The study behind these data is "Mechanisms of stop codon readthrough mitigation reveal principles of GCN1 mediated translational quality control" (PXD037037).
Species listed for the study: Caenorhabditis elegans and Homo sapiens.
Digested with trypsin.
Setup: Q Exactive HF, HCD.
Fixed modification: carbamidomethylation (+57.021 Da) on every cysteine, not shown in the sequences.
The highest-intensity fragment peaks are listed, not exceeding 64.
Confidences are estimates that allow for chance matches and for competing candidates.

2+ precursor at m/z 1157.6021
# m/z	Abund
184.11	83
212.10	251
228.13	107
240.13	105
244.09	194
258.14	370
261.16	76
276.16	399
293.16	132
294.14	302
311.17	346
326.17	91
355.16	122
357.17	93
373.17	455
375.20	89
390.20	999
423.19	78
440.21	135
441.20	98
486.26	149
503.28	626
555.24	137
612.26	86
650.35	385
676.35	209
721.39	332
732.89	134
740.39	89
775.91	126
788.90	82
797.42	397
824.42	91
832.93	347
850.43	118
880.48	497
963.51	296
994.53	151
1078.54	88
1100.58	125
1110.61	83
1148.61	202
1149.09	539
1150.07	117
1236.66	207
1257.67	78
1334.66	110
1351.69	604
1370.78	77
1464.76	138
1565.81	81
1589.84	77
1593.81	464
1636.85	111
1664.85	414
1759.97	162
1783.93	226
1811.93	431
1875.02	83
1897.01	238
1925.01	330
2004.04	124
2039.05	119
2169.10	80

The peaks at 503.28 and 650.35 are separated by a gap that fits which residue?
Observed difference: 147.07. Matching residue: phenylalanine (F). Residue mass: 147.07.

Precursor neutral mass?
First m/z − 1.00728, then × 2: 2313.190 Da.

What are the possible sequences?
NPVEDGILRIEDLEAFLNEK, probability 99%

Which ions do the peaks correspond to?
184.11 [a2], 212.10 [b2], 228.13 [internal-LN], 244.09 [internal-NE], 258.14 [y2-H2O], 261.16 [internal-FL], 276.16 [y2], 293.16 [b3-H2O], 294.14 [b3-NH3], 311.17 [b3], 326.17 [internal-PVE], 357.17 [internal-LNE], 373.17 [y3-NH3], 375.20 [internal-FLN], 390.20 [y3], 423.19 [b4-NH3], 440.21 [b4], 441.20 [internal-PVED], 486.26 [y4-NH3], 503.28 [y4], 555.24 [b5], 612.26 [b6], 650.35 [y5], 676.35 [b12++], 721.39 [y6], 732.89 [b13++], 788.90 [b14-NH3++], 797.42 [b14++], 824.42 [b15-NH3++], 832.93 [b15++], 850.43 [y7], 880.48 [y15++], 963.51 [y8], 994.53 [b9], 1078.54 [y9], 1100.58 [y19++], 1149.09 [p-NH3++], 1236.66 [b11], 1334.66 [b12-NH3], 1351.69 [b12], 1464.76 [b13], 1565.81 [a14], 1589.84 [y13], 1593.81 [b14], 1636.85 [a15], 1664.85 [b15], 1759.97 [y15], 1783.93 [a16], 1811.93 [b16], 1897.01 [a17], 1925.01 [b17], 2004.04 [y17], 2039.05 [b18]

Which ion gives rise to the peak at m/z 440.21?
The peak at m/z 440.21 is assigned to b4, which represents the first 4 residues (NPVE), charge 1+.

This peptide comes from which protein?
Large ribosomal subunit protein eL22 (rpl-22, P52819, Caenorhabditis elegans), residues 29 to 48.

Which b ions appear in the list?
b2, b3, b4, b5, b6, b9, b11, b12, b13, b14, b15, b16, b17 and b18.